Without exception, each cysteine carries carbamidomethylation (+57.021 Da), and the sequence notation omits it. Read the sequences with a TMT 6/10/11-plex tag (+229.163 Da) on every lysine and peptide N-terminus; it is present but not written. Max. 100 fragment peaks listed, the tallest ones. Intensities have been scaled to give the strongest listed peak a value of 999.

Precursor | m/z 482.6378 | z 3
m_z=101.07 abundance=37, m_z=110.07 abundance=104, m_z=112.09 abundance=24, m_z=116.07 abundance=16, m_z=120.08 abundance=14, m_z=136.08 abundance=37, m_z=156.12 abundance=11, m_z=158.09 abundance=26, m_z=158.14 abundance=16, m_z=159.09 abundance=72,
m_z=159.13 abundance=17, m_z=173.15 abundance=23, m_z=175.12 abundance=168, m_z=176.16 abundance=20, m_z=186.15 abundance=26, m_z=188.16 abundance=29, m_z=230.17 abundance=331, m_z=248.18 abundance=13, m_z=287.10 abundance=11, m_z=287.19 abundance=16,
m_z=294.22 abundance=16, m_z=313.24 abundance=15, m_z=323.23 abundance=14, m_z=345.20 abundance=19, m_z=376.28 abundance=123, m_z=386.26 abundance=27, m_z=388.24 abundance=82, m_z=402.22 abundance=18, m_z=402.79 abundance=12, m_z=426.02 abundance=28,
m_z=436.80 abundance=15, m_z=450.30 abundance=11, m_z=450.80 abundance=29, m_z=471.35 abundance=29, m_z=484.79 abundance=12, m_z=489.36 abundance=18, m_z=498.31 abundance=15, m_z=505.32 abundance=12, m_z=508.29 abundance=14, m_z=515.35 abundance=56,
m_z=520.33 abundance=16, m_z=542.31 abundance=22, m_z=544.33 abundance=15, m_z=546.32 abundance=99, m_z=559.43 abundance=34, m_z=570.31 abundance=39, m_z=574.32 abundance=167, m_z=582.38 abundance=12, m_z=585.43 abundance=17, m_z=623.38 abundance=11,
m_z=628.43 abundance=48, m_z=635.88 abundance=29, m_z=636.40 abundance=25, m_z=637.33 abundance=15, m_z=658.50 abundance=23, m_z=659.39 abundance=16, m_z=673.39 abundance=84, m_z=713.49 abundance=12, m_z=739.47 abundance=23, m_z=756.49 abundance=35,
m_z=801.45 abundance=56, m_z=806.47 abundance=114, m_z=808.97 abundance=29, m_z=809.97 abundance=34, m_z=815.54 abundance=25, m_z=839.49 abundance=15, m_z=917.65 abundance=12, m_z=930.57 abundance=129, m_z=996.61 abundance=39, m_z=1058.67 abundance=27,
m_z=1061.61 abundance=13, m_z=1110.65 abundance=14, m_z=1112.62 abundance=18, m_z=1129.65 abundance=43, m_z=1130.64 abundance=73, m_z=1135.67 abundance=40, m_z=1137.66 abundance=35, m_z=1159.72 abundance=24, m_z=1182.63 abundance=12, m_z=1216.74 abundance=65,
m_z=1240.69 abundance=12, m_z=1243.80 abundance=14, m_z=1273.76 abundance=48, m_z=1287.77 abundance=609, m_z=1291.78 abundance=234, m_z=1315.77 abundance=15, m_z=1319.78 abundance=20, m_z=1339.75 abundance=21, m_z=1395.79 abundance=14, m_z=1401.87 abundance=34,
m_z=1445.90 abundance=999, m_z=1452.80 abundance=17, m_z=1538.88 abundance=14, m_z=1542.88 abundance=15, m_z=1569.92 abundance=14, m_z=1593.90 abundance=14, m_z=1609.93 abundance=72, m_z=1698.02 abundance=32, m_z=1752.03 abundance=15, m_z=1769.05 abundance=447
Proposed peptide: GTWVQLKR
Certainty: almost certain
Modified residues: only the fixed ones
Chemical formula: C61[13C]8H114N16[15N]2O15
Share of listed intensity explained: 41%
Bonds covered: 6 of 7
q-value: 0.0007
Measured neutral mass: 1444.892 Da
Stretches of unproven order: L6-K7
Identified fragments: imm(Q) (101.07); imm(R-17) (112.09); y1-17 (158.09); imm(W) (159.09); y1 (175.12); intact tag (230.17); b1 (287.19); y3^2+ (323.23); b2 (388.24); y5^2+ (436.80); y2-17 (515.35); a3 (546.32); b3 (574.32); y3-17 (628.43); b7^2+ (636.40); b4 (673.39); y4-17 (756.49); b5 (801.45); y6 (1058.67); y7 (1159.72); p (1445.90)

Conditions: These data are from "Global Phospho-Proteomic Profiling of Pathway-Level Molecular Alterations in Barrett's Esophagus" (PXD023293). The biological material was derived from Homo sapiens. Experimental condition: material: esophageal biopsy; multiplexed: Barrett's esophagus, paired adjacent normal and non-Barrett's control biopsies. enzyme=trypsin. Run on Q Exactive HF-X. These are deconvoluted peaks, so an ion of higher charge, the precursor included, can appear at its 1+ m/z.